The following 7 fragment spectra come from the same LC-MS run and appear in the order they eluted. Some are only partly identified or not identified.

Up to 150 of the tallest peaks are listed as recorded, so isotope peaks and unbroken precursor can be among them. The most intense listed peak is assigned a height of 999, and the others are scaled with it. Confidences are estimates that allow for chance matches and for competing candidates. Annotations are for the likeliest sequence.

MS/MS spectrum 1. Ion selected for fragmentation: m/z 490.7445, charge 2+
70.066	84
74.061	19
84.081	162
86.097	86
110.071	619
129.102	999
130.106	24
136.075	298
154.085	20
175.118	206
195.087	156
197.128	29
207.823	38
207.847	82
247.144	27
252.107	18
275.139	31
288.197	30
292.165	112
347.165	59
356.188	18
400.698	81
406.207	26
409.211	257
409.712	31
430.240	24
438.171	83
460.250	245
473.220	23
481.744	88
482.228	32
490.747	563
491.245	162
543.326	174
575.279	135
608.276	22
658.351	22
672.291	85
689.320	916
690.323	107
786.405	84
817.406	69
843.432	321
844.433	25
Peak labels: 70.066 -> imm. P, 74.061 -> imm. T, 86.097 -> imm. L/I, 110.071 -> imm. H, 175.118 -> y1, 195.087 -> b2, 252.107 -> b3, 356.188 -> y3-NH3, 430.240 -> y4, 438.171 -> b5, 481.744 -> prec-H2O^2+, 482.228 -> prec-NH3^2+, 490.747 -> prec^2+, 491.245 -> prec^2+ 13C, 543.326 -> y5, 608.276 -> b7, 658.351 -> y6, 786.405 -> y8, 843.432 -> y9, 844.433 -> y9 13C
Interpretation: HGGADLGPTR
Confidence: very likely, 90%
Share of listed intensity explained: 42% | From protein: DNA (cytosine-5-)-methyltransferase (RAM_47315, A0A9R0P7P9) | Observed mass: 979.474 Da | Order taken from the database: P8-T9
Further peaks fit a co-eluting peptide: YKNDLGDR (2+), giving 292.165 -> b2, 347.165 -> y3, 406.207 -> b3, 460.250 -> y4, 575.279 -> y5, 689.320 -> y6

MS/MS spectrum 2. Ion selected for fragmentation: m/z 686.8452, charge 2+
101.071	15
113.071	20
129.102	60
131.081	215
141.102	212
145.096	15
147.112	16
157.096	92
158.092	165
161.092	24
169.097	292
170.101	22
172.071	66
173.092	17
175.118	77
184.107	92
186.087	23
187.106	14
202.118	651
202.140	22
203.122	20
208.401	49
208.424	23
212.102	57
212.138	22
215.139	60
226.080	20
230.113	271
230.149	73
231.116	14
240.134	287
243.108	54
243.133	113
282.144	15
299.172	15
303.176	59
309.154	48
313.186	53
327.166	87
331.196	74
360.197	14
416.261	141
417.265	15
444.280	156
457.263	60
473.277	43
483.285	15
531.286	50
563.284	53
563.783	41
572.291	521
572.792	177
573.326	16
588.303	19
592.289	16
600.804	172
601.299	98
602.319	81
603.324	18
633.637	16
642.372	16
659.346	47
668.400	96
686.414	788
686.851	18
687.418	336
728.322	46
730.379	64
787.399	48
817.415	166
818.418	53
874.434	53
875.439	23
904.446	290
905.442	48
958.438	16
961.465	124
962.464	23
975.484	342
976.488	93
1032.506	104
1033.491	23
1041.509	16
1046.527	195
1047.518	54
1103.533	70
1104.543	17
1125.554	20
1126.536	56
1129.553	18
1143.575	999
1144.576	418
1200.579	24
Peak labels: 101.071 -> imm. Q, 131.081 -> a1, 141.102 -> int AP-CO, 158.092 -> y1-NH3, 169.097 -> int AP, 170.101 -> int AP 13C, 175.118 -> y1, 202.118 -> a2, 203.122 -> a2 13C, 212.102 -> b2-H2O, 230.113 -> b2, 231.116 -> b2 13C, 240.134 -> int APA, 299.172 -> a3, 303.176 -> y2, 309.154 -> b3-H2O, 327.166 -> b3, 416.261 -> y3, 417.265 -> y3 13C, 531.286 -> y4, 563.284 -> y11-H2O^2+, 563.783 -> y11-H2O^2+ 13C, 572.291 -> y11^2+, 572.792 -> y11^2+ 13C, 602.319 -> y5, 603.324 -> y5 13C, 730.379 -> y6, 817.415 -> y7, 818.418 -> y7 13C, 904.446 -> y8, 905.442 -> y8 13C, 975.484 -> y9, 976.488 -> y9 13C, 1046.527 -> y10, 1125.554 -> y11-H2O, 1143.575 -> y11, 1144.576 -> y11 13C
Interpretation: (cam)-TAPAASSQADIQR
Confidence: long shot, 30%
Observed mass: 1371.676 Da

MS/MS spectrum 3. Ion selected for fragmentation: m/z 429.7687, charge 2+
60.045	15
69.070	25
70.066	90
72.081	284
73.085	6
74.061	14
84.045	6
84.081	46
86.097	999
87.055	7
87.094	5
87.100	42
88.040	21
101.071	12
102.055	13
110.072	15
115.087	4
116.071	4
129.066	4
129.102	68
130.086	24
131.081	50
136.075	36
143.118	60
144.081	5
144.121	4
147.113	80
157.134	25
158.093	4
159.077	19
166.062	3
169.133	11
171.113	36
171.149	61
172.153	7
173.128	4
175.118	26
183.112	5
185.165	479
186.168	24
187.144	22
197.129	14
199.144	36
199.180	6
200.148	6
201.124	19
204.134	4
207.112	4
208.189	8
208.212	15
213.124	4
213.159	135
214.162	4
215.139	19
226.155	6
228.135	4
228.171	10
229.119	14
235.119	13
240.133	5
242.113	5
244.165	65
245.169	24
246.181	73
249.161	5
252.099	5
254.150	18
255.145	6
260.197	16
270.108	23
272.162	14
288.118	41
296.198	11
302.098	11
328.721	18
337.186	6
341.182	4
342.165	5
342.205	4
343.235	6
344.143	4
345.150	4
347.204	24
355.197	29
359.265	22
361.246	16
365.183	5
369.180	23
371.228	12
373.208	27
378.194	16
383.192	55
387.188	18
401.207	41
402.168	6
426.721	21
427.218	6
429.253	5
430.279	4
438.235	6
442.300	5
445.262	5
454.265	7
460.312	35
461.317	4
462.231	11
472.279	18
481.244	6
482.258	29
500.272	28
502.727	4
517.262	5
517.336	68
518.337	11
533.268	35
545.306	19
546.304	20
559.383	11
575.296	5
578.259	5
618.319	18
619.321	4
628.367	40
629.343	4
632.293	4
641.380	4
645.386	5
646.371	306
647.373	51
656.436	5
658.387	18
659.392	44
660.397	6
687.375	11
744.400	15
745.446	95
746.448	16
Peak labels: 72.081 -> imm. V, 73.085 -> imm. V 13C, 74.061 -> imm. T, 84.045 -> imm. E-H2O, 84.081 -> imm. K-NH3, 86.097 -> imm. L/I, 87.100 -> imm. L/I 13C, 102.055 -> imm. E, 129.102 -> y1-H2O, 130.086 -> y1-NH3, 131.081 -> int GT-CO, 147.113 -> y1, 159.077 -> int GT, 185.165 -> a2, 186.168 -> a2 13C, 187.144 -> int TI-CO, 197.129 -> int TI-H2O, 201.124 -> int VE-CO, 213.159 -> b2, 214.162 -> b2 13C, 215.139 -> int TI, 228.171 -> y2-H2O, 229.119 -> int VE, 246.181 -> y2, 254.150 -> int GTI-H2O, 270.108 -> int EGT-H2O, 272.162 -> int GTI, 288.118 -> int EGT, 342.205 -> b3, 359.265 -> y3, 371.228 -> int GTIV, 387.188 -> int VEGT, 442.300 -> y4-H2O, 460.312 -> y4, 461.317 -> y4 13C, 472.279 -> a5, 482.258 -> b5-H2O, 500.272 -> b5, 517.336 -> y5, 518.337 -> y5 13C, 628.367 -> y6-H2O, 629.343 -> y6-NH3, 646.371 -> y6, 647.373 -> y6 13C, 745.446 -> y7, 746.448 -> y7 13C
Interpretation: IVEGTIVK
Confidence: near certain, 99%
Share of listed intensity explained: 71% | From protein: Small ribosomal subunit protein bS1 (rpsA, A0A9R0UBF5) | Observed mass: 857.523 Da | Specificity: one end was not made by the enzyme | Order taken from the database: none

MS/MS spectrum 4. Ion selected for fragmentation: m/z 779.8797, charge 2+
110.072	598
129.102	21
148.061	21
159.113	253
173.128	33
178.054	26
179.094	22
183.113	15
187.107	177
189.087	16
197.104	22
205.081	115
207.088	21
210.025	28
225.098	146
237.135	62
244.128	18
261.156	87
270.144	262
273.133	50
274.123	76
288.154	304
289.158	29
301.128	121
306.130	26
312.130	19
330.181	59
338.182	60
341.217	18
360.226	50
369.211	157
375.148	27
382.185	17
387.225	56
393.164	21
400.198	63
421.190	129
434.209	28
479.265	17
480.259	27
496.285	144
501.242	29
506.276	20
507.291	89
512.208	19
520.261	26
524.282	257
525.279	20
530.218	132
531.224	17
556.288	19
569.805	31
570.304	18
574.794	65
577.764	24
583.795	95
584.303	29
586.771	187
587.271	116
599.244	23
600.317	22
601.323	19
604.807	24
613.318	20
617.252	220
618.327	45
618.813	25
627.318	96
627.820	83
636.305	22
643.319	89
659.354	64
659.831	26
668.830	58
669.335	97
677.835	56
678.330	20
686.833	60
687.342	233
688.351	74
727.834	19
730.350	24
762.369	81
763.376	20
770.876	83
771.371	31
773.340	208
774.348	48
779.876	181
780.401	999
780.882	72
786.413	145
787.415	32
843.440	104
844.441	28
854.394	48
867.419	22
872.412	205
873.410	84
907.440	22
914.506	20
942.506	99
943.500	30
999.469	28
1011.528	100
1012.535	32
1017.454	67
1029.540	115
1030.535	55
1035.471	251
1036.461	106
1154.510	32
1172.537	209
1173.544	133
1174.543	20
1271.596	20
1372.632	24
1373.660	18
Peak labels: 110.072 -> imm. H, 148.061 -> y1, 159.113 -> a2, 187.107 -> b2, 189.087 -> int ST, 197.104 -> int SH-CO, 205.081 -> y2, 207.088 -> int SH-H2O, 225.098 -> int SH, 237.135 -> int VH, 244.128 -> int GVS, 270.144 -> b3-H2O, 273.133 -> int HY-CO, 288.154 -> b3, 289.158 -> b3 13C, 301.128 -> int HY, 306.130 -> y3, 312.130 -> int SHS, 338.182 -> int TVH, 369.211 -> b4-H2O, 375.148 -> y4-H2O, 387.225 -> b4, 393.164 -> y4, 400.198 -> int VHY, 496.285 -> a5, 501.242 -> int TVHY, 506.276 -> b5-H2O, 512.208 -> y5-H2O, 524.282 -> b5, 530.218 -> y5, 531.224 -> y5 13C, 574.794 -> b11-H2O^2+, 577.764 -> y11-H2O^2+, 583.795 -> b11^2+, 586.771 -> y11^2+, 587.271 -> y11^2+ 13C, 599.244 -> y6-H2O, 617.252 -> y6, 627.318 -> b12^2+, 627.820 -> b12^2+ 13C, 636.305 -> y12^2+, 659.354 -> a6, 668.830 -> b13-H2O^2+, 669.335 -> b6-H2O, 677.835 -> b13^2+, 686.833 -> y13^2+, 687.342 -> b6, 688.351 -> b6 13C, 770.876 -> prec-H2O^2+, 771.371 -> prec-H2O^2+ 13C, 773.340 -> y8, 774.348 -> y8 13C, 779.876 -> prec^2+, 786.413 -> b7, 787.415 -> b7 13C, 843.440 -> b8, 844.441 -> b8 13C, 854.394 -> y9-H2O, 872.412 -> y9, 873.410 -> y9 13C, 914.506 -> a9, 942.506 -> b9, 1011.528 -> b10-H2O, 1012.535 -> b10-H2O 13C, 1017.454 -> y10-H2O, 1029.540 -> b10, 1030.535 -> b10 13C, 1035.471 -> y10, 1154.510 -> y11-H2O, 1172.537 -> y11, 1173.544 -> y11 13C, 1174.543 -> y11 13C2, 1271.596 -> y12, 1372.632 -> y13
Interpretation: SVTVHYVGVSHSTGE
Confidence: near certain, 99%
Share of listed intensity explained: 73% | From protein: Peptidyl-prolyl cis-trans isomerase (RAM_00300, A0A9R0NQ42) | Observed mass: 1557.745 Da | Specificity: one end was not made by the enzyme | Order taken from the database: S1-V2

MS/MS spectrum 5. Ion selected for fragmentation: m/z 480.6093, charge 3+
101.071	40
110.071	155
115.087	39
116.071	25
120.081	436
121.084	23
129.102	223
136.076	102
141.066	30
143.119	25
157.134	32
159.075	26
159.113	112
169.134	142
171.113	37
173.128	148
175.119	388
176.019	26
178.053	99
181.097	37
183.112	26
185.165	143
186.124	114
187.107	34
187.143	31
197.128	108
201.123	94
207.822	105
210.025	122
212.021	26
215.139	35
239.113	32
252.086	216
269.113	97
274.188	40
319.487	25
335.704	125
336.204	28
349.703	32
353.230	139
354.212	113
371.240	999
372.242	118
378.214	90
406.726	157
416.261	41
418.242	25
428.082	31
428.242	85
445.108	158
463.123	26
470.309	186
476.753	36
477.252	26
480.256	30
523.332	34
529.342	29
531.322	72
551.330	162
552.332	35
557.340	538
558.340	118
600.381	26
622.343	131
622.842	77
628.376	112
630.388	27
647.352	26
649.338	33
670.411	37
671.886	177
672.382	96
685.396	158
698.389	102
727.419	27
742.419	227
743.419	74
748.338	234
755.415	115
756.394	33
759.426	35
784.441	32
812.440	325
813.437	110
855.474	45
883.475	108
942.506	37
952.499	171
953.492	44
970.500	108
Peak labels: 120.081 -> imm. F, 121.084 -> imm. F 13C, 141.066 -> int AS-H2O, 159.075 -> int AS, 159.113 -> int SV-CO, 169.134 -> a2, 175.119 -> y1, 186.124 -> y3^2+, 187.107 -> int SV, 197.128 -> b2, 274.188 -> y2, 349.703 -> b6^2+, 353.230 -> b3, 354.212 -> y3-NH3, 371.240 -> y3, 372.242 -> y3 13C, 378.214 -> b7^2+, 406.726 -> b8^2+, 470.309 -> y4, 476.753 -> b10-H2O^2+, 477.252 -> b10-H2O^2+ 13C, 523.332 -> a5, 551.330 -> b5, 552.332 -> b5 13C, 557.340 -> y5, 558.340 -> y5 13C, 622.343 -> y12^2+, 622.842 -> y12^2+ 13C, 628.376 -> y6, 671.886 -> y13^2+, 672.382 -> y13^2+ 13C, 685.396 -> y7, 698.389 -> b6, 742.419 -> y8, 743.419 -> y8 13C, 755.415 -> b7, 784.441 -> a8, 812.440 -> b8, 813.437 -> b8 13C, 883.475 -> b9, 952.499 -> b10-H2O, 970.500 -> b10
Interpretation: PVRPTFGGASVPVR
Confidence: near certain, 99%
Share of listed intensity explained: 67% | From protein: Non-ribosomal peptide synthetase (RAM_32020, A0A9R0P1Z2) | Observed mass: 1438.806 Da | Order taken from the database: P4-T5

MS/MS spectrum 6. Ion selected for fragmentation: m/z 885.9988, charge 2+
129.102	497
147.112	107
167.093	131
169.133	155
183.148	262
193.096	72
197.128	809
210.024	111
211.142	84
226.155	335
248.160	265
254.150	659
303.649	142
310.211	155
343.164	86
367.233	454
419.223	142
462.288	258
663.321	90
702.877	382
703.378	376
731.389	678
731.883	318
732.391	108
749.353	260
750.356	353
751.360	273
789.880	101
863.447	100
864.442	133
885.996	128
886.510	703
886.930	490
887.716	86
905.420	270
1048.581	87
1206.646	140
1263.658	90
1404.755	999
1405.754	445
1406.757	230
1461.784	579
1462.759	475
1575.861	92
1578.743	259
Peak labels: 129.102 -> y1-H2O, 147.112 -> y1, 169.133 -> a2, 197.128 -> b2, 248.160 -> y2, 310.211 -> b3, 462.288 -> y4, 731.389 -> y14^2+, 885.996 -> prec^2+, 1048.581 -> y9, 1206.646 -> y11, 1263.658 -> y12, 1461.784 -> y14
Interpretation: VPIPTGSATD(cam)LTVTLTK
Confidence: toss-up, 60%
Competing matches: (cam)-VPIPTGSATDLTVTLTK, long shot, 10%
Observed mass: 1769.983 Da

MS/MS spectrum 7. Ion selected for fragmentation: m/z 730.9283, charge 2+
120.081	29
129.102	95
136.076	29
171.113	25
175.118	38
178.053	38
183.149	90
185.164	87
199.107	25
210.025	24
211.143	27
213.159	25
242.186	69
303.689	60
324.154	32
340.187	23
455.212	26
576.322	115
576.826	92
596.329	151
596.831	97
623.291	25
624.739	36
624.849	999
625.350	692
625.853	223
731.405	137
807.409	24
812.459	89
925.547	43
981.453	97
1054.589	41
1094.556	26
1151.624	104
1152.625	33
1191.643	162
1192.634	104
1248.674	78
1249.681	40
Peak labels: 171.113 -> int LG, 175.118 -> y1, 183.149 -> int IP-CO, 185.164 -> a2, 211.143 -> int IP, 213.159 -> b2, 324.154 -> int PPE, 340.187 -> int PEL, 576.322 -> y10^2+, 576.826 -> y10^2+ 13C, 624.849 -> y11^2+, 625.350 -> y11^2+ 13C, 625.853 -> y11^2+ 13C2, 812.459 -> y7, 925.547 -> y8, 1054.589 -> y9, 1151.624 -> y10, 1152.625 -> y10 13C, 1248.674 -> y11, 1249.681 -> y11 13C
Interpretation: VIPPELGE(cam)LAPLR
Confidence: likely, 70%
Observed mass: 1459.842 Da

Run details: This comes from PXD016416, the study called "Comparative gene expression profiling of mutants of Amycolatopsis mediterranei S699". organism=Amycolatopsis mediterranei S699. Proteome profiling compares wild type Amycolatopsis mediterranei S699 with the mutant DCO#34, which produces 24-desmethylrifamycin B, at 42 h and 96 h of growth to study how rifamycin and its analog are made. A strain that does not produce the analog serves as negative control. Experimental condition: material: cells. Enzyme used for proteolysis: trypsin. Instrument of acquisition: Q Exactive.